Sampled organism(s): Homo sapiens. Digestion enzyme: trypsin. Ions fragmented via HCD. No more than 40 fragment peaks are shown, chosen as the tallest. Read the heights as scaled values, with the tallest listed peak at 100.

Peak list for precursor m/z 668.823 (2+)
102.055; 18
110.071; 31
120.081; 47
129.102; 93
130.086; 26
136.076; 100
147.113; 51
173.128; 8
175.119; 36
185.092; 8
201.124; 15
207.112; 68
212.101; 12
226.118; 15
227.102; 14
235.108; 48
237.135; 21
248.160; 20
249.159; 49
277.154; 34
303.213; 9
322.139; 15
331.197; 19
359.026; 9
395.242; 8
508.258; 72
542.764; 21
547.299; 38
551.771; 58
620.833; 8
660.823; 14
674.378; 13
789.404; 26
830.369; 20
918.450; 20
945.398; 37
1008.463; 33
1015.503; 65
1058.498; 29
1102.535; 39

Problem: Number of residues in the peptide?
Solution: 11 residues.

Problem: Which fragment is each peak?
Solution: 147.11 is y1 +K, 303.21 is y2 +R, 674.38 is y5 +LEE, 789.40 is y6 +D, 918.45 is y7 +E, 1015.50 is y8 +P, 508.26 is y8^2, 1102.54 is y9 +S, 551.77 is y9^2, 235.11 is b2 +AY, 322.14 is b3 +S, 129.10 is y1-H2O, 130.09 is y1-NH3, 542.76 is y9-H2O^2, 207.11 is a2, 185.09 is internal SP, 227.10 is internal PE, 102.06 is E immonium, 136.08 is Y immonium

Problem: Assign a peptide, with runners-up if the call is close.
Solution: AYSPEDLEERK - firm, 99%

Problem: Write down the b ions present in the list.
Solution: b2 and b3.

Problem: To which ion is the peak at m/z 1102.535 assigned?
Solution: Assignment for m/z 1102.535: y9, i.e. the last 9 residues (SPEDLEERK), charge 1+.

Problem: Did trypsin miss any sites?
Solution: Yes, 1: after R10.

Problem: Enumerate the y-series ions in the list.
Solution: y1, y2, y5, y6, y7, y8 and y9.